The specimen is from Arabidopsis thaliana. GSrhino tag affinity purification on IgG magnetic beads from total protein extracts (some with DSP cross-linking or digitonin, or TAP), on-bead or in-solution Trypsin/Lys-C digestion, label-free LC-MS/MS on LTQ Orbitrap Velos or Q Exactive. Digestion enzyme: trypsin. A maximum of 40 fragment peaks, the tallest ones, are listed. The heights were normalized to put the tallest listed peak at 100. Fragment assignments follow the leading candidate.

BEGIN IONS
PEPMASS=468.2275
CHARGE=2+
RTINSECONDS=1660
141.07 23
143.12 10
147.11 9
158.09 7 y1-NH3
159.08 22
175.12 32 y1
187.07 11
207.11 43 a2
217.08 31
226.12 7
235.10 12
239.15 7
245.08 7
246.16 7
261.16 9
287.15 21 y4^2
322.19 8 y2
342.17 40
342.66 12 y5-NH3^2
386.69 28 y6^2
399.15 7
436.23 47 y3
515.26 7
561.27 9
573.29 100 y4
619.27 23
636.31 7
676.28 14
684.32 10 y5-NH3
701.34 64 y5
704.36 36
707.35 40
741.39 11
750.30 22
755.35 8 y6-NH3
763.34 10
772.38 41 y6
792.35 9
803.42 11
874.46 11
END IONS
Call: YAQHNFR
Probability: 99%
Other contenders: none close
Modifications: none
Calculated mass: 934.4409 Da
Bond coverage: 6 of 6
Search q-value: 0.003
Measured neutral mass: 934.440 Da